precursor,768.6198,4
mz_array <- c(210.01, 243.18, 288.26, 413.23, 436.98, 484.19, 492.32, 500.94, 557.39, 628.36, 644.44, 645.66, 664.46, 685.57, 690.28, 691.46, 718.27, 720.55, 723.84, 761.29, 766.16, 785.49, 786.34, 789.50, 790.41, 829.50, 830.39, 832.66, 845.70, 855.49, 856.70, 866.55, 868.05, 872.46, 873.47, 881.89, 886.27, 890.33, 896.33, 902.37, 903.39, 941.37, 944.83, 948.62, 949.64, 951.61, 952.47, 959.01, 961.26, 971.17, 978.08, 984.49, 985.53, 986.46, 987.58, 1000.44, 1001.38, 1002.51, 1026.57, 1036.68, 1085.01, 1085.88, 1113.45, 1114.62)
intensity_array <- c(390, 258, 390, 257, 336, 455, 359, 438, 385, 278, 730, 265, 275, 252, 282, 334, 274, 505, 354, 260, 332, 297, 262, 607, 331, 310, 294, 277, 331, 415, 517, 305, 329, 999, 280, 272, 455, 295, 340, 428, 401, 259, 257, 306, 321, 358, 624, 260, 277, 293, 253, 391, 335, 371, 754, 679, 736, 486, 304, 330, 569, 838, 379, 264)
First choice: unidentified
Precursor neutral mass: 3070.450 Da

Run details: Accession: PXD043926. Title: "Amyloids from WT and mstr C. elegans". The sample was taken from Caenorhabditis elegans. The study profiles the amyloid proteome of Caenorhabditis elegans, comparing wild-type (N2) worms with an mstr strain. Amyloids were enriched from young adult worms and analysed by bottom-up proteomics. Recorded for this sample: strain: N2; genotype: wild type; material: whole worms; time: young adult; extract: amyloid enrichment (water-recovered, NaCl-precipitated insoluble fraction). Proteins were proteolysed with trypsin. Precursors were fragmented using HCD; instrument: Orbitrap Fusion Lumos. Expect fragment mass errors of up to 0.5 m/z.